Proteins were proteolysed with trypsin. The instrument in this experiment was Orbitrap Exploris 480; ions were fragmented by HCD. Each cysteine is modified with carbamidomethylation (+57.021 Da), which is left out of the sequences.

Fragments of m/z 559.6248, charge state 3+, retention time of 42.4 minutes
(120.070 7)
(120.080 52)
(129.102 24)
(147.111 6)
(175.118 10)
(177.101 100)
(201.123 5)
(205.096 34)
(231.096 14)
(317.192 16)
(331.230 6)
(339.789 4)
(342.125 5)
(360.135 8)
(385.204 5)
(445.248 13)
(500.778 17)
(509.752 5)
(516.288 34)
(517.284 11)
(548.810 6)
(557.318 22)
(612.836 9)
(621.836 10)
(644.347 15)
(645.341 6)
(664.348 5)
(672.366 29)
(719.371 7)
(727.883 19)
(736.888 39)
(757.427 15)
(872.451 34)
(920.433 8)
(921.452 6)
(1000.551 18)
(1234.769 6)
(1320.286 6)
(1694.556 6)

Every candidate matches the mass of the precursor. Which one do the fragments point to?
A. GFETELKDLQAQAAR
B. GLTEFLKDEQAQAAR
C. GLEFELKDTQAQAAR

GFETELKDLQAQAAR, candidate A. A count of matched b and y ions gives 15 for A, 5 for B and 5 for C.

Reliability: 99%
Peak labels: 175.118 (y(1)), 317.192 (y(3)), 445.248 (y(4)), 516.288 (y(5)), 644.347 (y(6)), 757.427 (y(7)), 872.451 (y(8)), 1000.551 (y(9)), 500.778 (y(9)(2+)), 557.318 (y(10)(2+)), 621.836 (y(11)(2+)), 672.366 (y(12)(2+)), 736.888 (y(13)(2+)), 205.096 (b(2)), 920.433 (b(8)), 548.810 (y(10)-NH3(2+)), 612.836 (y(11)-H2O(2+)), 727.883 (y(13)-H2O(2+)), 177.101 (a(2)), 231.096 (int(ET)), 120.080 (F immonium)